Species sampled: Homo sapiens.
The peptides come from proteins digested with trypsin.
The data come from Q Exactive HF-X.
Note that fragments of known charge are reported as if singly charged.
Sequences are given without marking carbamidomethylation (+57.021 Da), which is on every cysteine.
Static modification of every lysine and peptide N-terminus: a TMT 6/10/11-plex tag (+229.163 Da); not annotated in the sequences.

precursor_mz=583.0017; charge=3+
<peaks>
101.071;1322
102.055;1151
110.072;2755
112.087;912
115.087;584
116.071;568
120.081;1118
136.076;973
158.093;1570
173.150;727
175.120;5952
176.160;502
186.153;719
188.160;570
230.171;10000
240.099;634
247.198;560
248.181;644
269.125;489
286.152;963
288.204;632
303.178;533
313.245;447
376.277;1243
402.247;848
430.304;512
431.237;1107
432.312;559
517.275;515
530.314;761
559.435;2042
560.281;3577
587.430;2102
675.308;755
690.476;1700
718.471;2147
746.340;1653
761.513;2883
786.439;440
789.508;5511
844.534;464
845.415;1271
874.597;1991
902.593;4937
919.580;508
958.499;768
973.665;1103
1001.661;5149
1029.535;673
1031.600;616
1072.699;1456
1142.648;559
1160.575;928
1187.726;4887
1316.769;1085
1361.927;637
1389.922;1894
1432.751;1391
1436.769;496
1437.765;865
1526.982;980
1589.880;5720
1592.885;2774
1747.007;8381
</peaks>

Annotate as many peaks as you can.
tag ion: 230.171
prec: 1747.007
y(1): 175.120
b(3): 789.508
b(5): 1001.661
b(4): 902.593
b(7): 1187.726
y(4): 560.281
a(3): 761.513
b(2): 718.471
b(1): 587.430
a(1): 559.435
a(4): 874.597
a(2): 690.476
y(6): 746.340
y(1)-NH3: 158.093
b(6): 1072.699
imm(Q): 101.071
y(7): 845.415
imm(E): 102.055
y(3): 431.237
a(5): 973.665
b(8): 1316.769
y(2)-NH3: 286.152
y(10): 1160.575
imm(R-NH3): 112.087
y(8): 958.499
y(5): 675.308
y(9): 1029.535
y(2): 303.178

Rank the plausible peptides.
{"KMALVADEQQR": "99%"}

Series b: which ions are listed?
b1, b2, b3, b4, b5, b6, b7 and b8.

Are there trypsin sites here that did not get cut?
No cut occurred after K1, so the count is 1.